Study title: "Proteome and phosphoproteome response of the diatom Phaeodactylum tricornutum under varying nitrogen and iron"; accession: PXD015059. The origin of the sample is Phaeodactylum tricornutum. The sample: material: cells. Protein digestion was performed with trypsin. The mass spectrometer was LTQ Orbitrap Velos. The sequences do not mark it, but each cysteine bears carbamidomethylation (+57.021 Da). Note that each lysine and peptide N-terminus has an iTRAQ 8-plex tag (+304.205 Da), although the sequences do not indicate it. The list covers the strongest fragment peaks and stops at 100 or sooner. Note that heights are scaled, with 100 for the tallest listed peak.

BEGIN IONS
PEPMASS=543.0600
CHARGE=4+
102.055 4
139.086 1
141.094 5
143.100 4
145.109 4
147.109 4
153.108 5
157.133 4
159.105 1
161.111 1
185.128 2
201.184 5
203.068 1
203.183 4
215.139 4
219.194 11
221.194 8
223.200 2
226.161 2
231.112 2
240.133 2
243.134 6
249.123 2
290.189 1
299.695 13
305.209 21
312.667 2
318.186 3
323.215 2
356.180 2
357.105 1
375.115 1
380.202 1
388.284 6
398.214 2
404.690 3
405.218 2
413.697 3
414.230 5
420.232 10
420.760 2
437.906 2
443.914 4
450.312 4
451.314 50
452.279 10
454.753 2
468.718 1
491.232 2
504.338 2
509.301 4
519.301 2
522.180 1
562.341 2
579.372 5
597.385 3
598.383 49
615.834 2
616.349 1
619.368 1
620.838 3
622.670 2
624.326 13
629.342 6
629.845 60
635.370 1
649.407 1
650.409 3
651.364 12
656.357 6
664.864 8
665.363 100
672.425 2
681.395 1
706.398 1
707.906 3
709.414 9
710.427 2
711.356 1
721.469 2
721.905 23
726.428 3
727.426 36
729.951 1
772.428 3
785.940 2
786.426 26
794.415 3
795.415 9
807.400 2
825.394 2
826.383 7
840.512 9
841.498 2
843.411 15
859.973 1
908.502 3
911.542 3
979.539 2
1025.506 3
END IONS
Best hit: FGDSDKALEFK (prob. 0.99)
Modifications: only the fixed ones
Theoretical neutral mass: 2168.2245 Da
Error: -6.3 ppm
Share of listed intensity explained: 67%
Backbone bonds with an ion: 10 of 10
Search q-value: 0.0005
Protein: RanBD1 domain-containing protein (PTTT1_LOCUS1947, A0A8J9T4H2)
Position in protein: 101-111
Neutral mass: 2168.211 Da
Residues the ladder does not order: none
Matched peaks: immonium E 102.06; int. AL-CO 157.13; int. AL 185.13; int. LE-CO 215.14; y(1)++ 226.16; int. LE 243.13; y(2)++ 299.70; cleaved tag 305.21; int. GDSD 375.12; y(4)++ 420.76; y(1) 451.31; b(1) 452.28; b(2) 509.30; y(2) 598.38; int. DKA 619.37; b(6)-H2O++ 620.84; b(3) 624.33; b(6)++ 629.85; b(7)-H2O++ 656.36; b(7)++ 665.36; y(6)++ 672.43; int. SDKA 706.40; y(3)-H2O 709.41; b(4) 711.36; b(8)++ 721.91; y(3) 727.43; b(9)++ 786.43; b(5) 826.38; y(4) 840.51; y(5) 911.54